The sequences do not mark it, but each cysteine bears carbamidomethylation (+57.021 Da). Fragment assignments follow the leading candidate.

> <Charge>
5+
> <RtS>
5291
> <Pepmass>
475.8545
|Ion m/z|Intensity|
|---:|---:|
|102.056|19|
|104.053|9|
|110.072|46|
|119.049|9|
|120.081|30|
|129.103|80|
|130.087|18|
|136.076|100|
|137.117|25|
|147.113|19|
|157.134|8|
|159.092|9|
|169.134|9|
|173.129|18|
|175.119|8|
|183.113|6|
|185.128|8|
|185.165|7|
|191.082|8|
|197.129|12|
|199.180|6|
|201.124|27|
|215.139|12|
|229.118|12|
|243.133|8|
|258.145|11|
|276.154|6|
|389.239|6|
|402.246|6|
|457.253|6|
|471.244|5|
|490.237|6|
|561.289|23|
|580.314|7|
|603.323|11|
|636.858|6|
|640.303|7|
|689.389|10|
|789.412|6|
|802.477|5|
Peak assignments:
ion	m/z
y1+ +K	147.113
y2+ +E	276.154
y3+ +I	389.239
y5+ +GD	561.289
y6+ +K	689.389
y7+ +L	802.477
y10++ +DLE	580.314
y11++ +L	636.858
y1-H2O+	129.103
y1-NH3+	130.087
y2-H2O+	258.145
y8-H2O++	457.253
int LD-CO	201.124
int LE-CO	215.139
int LD	229.118
int LE	243.133
int LDLE	471.244
E immonium	102.056
M immonium	104.053
H immonium	110.072
Y immonium	136.076
Top hit: YSKHDMNKVLDLELKGDIEK [0.90]
Elemental formula: C104H171N27O34S
Calculated mass: 2374.2202 Da
Share of listed intensity explained: 69%
Bonds covered: 8 of 19
From protein: Annexin A1 (ANXA1, P04083)

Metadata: The sample material stems from Homo sapiens. Sample details: material: breast tumour tissue (FFPE) spiked with super-SILAC mix. Cleavage enzyme: trypsin. Which fragmentation method? HCD.